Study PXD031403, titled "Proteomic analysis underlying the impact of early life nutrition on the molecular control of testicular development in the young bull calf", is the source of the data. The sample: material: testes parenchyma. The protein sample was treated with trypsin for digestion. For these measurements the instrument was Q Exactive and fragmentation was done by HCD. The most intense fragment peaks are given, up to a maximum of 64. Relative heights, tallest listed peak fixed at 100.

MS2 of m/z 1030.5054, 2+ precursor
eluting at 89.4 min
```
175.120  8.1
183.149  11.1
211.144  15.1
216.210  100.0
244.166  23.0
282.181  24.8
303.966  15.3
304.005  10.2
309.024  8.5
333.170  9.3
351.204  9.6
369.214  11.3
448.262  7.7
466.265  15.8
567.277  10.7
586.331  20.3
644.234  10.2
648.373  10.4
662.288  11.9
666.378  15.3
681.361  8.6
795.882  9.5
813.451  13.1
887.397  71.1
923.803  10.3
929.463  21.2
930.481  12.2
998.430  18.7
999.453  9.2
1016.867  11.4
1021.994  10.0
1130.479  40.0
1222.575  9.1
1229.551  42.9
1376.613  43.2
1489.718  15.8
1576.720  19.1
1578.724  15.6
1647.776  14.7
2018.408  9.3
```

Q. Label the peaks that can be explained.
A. 244.166 (y2 +PK), 662.288 (y5 +C[Carbamidomethyl]EE), 887.397 (y8 +PGA), 1130.479 (y10 +DQ), 1229.551 (y11 +V), 1376.613 (y12 +F), 1489.718 (y13 +L), 1576.720 (y14 +S), 1647.776 (y15 +A), 929.463 (y17++ +PL), 998.430 (y9-NH3), 466.265 (b5-H2O), 666.378 (b7-H2O), 813.451 (b8-H2O), 1021.994 (parent-NH3++), 183.149 (internal PL-CO), 211.144 (internal PL), 282.181 (internal PLA), 369.214 (internal PLAS), 644.234 (internal PGAC[Carbamidomethyl]EE)

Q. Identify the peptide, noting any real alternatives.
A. {"TTPLASLFVDQPGAC[Carbamidomethyl]EEPK": 0.99}

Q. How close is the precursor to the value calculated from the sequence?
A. The error is +1.5 ppm, given a calculated m/z of 1030.5039.

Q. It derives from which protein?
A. Mitogen-activated protein kinase kinase kinase (MAP3K21, E1BFV2), residues 635 to 653.